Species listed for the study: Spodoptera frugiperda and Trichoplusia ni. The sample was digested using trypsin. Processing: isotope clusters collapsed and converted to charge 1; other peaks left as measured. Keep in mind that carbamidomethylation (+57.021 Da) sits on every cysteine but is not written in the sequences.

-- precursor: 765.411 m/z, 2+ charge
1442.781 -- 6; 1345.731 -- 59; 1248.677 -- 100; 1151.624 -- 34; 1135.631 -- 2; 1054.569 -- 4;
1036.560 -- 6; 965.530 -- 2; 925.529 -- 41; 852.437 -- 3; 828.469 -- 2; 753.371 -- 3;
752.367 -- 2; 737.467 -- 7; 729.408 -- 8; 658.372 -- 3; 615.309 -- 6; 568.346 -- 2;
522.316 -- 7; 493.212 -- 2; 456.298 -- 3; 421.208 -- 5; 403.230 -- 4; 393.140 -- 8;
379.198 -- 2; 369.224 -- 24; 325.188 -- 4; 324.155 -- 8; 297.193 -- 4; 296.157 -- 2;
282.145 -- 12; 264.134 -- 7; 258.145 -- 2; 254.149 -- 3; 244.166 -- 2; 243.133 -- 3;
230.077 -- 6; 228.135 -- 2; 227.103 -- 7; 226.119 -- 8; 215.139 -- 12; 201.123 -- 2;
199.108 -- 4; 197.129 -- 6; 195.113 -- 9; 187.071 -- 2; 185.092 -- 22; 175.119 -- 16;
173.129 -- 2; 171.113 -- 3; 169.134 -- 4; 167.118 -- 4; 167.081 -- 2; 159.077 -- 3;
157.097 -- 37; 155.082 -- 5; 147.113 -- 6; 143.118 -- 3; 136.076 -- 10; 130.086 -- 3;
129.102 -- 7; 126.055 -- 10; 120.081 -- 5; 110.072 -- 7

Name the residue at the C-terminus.
R (arginine).

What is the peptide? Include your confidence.
SPPPPEPVAAMPIAR
Certainty: almost certain
Lower-ranked matches: none close

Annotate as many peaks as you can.
internal VA-CO 143.118, a(2) 157.097, b(2)-H2O 167.081, internal PP-CO 167.118, internal PV-CO 169.134, internal VA 171.113, y(1) 175.119, b(2) 185.092, internal PP 195.113, internal PV 197.129, internal PE-CO 199.108, internal PE 227.103, a(3) 254.149, b(3)-H2O 264.134, b(3) 282.145, internal PPE 324.155, b(4) 379.198, internal PPPE 421.208, y(6) 658.372, y(7) 729.408, y(8) 828.469, y(9) 925.529, y(10)-H2O 1036.560, y(10) 1054.569, y(11) 1151.624, y(12) 1248.677, y(13) 1345.731, y(14) 1442.781

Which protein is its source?
SFRICE_000037 (SFRICE_000037, A0A2H1V5Q0, Spodoptera frugiperda), residues 478 to 492 (other genes whose proteins hold it: 1).